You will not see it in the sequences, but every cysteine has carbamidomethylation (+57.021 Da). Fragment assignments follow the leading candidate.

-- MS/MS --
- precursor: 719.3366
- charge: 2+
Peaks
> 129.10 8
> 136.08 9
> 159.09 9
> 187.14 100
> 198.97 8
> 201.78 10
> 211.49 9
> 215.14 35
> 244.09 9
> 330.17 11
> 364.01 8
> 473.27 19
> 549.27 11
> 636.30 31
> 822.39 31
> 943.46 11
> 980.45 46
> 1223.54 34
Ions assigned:
mz,ion
129.10,y1-H2O
159.09,immonium W
187.14,a2
215.14,b2
244.09,internal DQ
330.17,b3
549.27,y4
636.30,y5
822.39,y6
980.45,y8
1223.54,y10
Proposed sequence: TLDQSAWSWSEK, 99%
Molecular formula: C64H92N16O22; Monoisotopic mass: 1436.6572 Da; Error: +1.0 ppm; Explained intensity: 82%; Cleavages seen: 6 of 11; Neutral mass: 1436.659 Da; Specificity: one end was not made by the enzyme

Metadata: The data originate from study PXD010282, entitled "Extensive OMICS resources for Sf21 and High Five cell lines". The study's record names Spodoptera frugiperda and Trichoplusia ni. Experimental condition: strain: High Five; material: cells; extract: tryptic peptides, high pH reversed-phase prefractionated; method: MaxQuant Andromeda peak list, HCD FTMS. Protease used: trypsin. Multiply charged fragments may be listed at their singly charged m/z, since the data were charge-deconvoluted.